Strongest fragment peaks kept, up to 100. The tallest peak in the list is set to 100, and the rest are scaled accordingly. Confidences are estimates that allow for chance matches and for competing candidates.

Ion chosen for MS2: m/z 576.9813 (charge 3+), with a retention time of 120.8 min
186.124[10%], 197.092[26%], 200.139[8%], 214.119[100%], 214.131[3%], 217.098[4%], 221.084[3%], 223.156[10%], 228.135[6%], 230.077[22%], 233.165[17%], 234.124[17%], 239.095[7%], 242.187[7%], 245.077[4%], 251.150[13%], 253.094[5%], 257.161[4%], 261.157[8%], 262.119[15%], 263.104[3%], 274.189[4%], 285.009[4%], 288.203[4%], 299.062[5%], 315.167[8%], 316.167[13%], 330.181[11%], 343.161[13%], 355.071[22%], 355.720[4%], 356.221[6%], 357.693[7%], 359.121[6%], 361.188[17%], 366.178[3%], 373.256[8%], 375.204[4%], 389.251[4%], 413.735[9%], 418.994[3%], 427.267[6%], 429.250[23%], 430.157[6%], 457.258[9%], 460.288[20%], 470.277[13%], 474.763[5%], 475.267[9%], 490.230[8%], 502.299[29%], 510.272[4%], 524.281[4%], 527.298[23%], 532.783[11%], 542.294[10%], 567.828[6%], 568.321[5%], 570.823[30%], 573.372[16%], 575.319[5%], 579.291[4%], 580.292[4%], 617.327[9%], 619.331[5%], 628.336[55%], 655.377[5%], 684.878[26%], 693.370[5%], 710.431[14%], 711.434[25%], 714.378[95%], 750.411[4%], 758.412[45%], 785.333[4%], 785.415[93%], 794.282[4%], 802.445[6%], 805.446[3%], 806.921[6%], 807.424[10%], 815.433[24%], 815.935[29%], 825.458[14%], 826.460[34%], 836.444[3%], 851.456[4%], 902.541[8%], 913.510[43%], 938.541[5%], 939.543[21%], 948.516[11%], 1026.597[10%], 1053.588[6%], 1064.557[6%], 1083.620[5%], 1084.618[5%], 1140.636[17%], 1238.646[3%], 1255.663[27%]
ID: VNFIDGGLKAPDEVVR
Assignment confidence: 99%
Competing matches: -
Theoretical neutral mass: 1727.9206 Da; Matched intensity: 63%; Backbone bonds with an ion: 14 of 15; Taxon: Chlorobaculum tepidum; Order not fixed by the main ion series: V15-R16
Marked peaks:
y2	274.189
y3	373.256
y4	502.299
y5	617.327
y6	714.378
y6++	357.693
y7	785.415
y8	913.510
y8++	457.258
y9	1026.597
y10	1083.620
y11	1140.636
y11++	570.823
y12	1255.663
y12++	628.336
y13++	684.878
y14++	758.412
y15++	815.433
b2	214.119
b3	361.188
y2-NH3	257.161
y12-NH3	1238.646
y12-H2O++	619.331
y15-NH3++	806.921
b2-NH3	197.092
a2	186.124
internal KA	200.139
internal GGL	228.135
internal DGG	230.077
internal FI-CO	233.165
internal NF-CO	234.124
internal LK	242.187
internal DE	245.077
internal FI	261.157
internal NF	262.119
internal IDGG	343.161
internal NFI	375.204
internal NFID	490.230
y15-NH3++ isotope	807.424
y15++ isotope	815.935
y10 isotope	1084.618

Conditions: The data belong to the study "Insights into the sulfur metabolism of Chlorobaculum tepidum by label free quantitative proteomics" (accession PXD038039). Sample source (organism): Chlorobaculum tepidum TLS. The proteins underwent trypsin digestion. MS2 fragmentation method: HCD.